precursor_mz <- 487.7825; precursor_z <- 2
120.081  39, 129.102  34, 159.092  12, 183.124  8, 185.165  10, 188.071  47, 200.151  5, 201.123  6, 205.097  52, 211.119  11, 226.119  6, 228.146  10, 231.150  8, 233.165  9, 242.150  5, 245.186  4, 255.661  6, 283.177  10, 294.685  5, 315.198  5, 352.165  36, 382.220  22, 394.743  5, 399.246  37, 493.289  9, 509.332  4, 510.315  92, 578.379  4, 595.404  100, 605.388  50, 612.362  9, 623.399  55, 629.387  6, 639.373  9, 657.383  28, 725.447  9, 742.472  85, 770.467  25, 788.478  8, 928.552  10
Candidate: RAPGKIFW
Certainty: 99%
Alternatives: none in contention
PTMs: none
Chemical formula: C48H71N13O9
Intensity explained: 70%
Bond coverage: 5 of 7
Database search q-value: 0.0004
Precursor neutral mass: 973.550 Da
Order not shown by the fragments: R1-A2, P3-G4
Fragment matches: 120.081 (immonium F), 159.092 (immonium W), 200.151 (a2), 205.097 (y1), 211.119 (b2-NH3), 226.119 (int. APG), 228.146 (b2), 255.661 (b5²⁺), 283.177 (int. PGK), 352.165 (y2), 382.220 (b4), 493.289 (b5-NH3), 510.315 (b5), 595.404 (a6), 605.388 (b6-H2O), 623.399 (b6), 742.472 (a7), 770.467 (b7)

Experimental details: The sample originates from Caenorhabditis elegans. The sample was digested using chymotrypsin.